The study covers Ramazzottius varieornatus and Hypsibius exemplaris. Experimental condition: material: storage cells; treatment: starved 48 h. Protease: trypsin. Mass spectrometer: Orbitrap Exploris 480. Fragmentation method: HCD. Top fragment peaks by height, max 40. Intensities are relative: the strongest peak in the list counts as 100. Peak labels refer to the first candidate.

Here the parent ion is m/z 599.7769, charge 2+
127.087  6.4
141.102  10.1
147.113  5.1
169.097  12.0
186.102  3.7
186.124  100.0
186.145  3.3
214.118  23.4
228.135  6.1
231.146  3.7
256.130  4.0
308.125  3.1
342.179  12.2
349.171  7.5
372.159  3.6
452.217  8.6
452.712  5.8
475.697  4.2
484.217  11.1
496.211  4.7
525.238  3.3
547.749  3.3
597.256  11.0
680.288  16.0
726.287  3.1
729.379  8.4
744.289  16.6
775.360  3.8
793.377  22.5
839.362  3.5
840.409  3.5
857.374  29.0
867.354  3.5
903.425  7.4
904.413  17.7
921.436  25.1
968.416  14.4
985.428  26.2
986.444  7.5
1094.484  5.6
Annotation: 147.113 (y(1)), 186.124 (a(2)), 214.118 (b(2)), 228.135 (internal VQ), 342.179 (b(3)), 349.171 (y(3)), 484.217 (y(8)-H2O++), 496.211 (y(4)), 597.256 (y(5)), 680.288 (y(6)-CH4SO), 726.287 (y(6)-H2O), 744.289 (y(6)), 793.377 (y(7)-CH4SO), 839.362 (y(7)-H2O), 857.374 (y(7)), 921.436 (y(8)-CH4SO), 968.416 (y(8)-NH3), 985.428 (y(8))
Rank 1: NVQLM[Oxidation]TM[Oxidation]SDK - 99%
Modified residues: oxidation on M5 and oxidation on M7
Matched intensity: 72%
Backbone bonds with an ion: 7 of 9
From protein: Serpin domain-containing protein (RvY_07940-1, A0A1D1V6U2)
Stretches of unproven order: N1-V2, S8-D9